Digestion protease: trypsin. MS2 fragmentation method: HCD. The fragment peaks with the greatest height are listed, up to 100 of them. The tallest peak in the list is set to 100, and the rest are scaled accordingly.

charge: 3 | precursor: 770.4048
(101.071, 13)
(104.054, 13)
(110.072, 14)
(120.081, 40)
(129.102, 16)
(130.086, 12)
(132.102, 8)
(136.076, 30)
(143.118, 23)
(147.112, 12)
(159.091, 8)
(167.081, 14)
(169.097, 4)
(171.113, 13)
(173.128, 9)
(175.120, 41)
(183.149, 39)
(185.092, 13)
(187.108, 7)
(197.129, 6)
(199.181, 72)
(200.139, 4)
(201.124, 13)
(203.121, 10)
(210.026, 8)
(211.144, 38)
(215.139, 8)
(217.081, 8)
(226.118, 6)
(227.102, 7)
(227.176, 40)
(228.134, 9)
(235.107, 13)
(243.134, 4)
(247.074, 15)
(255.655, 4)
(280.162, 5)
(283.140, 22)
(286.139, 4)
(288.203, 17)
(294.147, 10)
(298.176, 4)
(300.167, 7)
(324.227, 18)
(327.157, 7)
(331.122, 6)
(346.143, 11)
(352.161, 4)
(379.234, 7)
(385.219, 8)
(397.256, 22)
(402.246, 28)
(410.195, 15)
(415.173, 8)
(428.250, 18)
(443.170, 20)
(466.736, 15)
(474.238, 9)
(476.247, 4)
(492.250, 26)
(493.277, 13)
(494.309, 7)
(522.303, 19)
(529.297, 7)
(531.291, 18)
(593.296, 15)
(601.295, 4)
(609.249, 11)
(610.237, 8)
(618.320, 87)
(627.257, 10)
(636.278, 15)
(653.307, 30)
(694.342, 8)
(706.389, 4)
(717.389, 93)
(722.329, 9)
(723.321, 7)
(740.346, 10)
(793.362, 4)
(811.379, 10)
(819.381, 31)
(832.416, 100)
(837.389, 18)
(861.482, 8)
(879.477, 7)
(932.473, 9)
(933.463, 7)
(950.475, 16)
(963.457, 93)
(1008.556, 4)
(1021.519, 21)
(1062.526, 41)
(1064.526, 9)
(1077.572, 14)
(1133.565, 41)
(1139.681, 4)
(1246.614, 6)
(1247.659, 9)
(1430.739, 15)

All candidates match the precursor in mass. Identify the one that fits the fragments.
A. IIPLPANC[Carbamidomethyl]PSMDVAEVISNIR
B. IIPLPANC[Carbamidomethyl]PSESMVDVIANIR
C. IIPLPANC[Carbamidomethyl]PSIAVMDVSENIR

C
Matched b and y ions by option: 7 for A, 7 for B and 14 for C.

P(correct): 99%
Interpreted peaks: 175.12 = y1 | 288.20 = y2 | 402.25 = y3 | 531.29 = y4 | 618.32 = y5 | 717.39 = y6 | 832.42 = y7 | 963.46 = y8 | 1062.53 = y9 | 1133.57 = y10 | 1430.74 = y13 | 227.18 = b2 | 324.23 = b3 | 879.48 = b8 | 385.22 = y3-NH3 | 601.30 = y5-NH3 | 199.18 = a2 | 143.12 = internal AV-CO | 167.08 = internal PS-H2O | 169.10 = internal PA | 171.11 = internal AV | 173.13 = internal SI-CO | 183.15 = internal IP-CO | 185.09 = internal PS | 187.11 = internal VS | 200.14 = internal NI-CO | 201.12 = internal SI | 211.14 = internal IP | 217.08 = internal SE | 228.13 = internal NI | 247.07 = internal MD | 283.14 = internal PAN | 298.18 = internal PSI | 346.14 = internal VMD | 379.23 = internal PLPA | 443.17 = internal PANC[Carbamidomethyl] | 493.28 = internal PLPAN | 627.26 = internal PANC[Carbamidomethyl]PS | 653.31 = internal PLPANC[Carbamidomethyl] | 104.05 = immonium M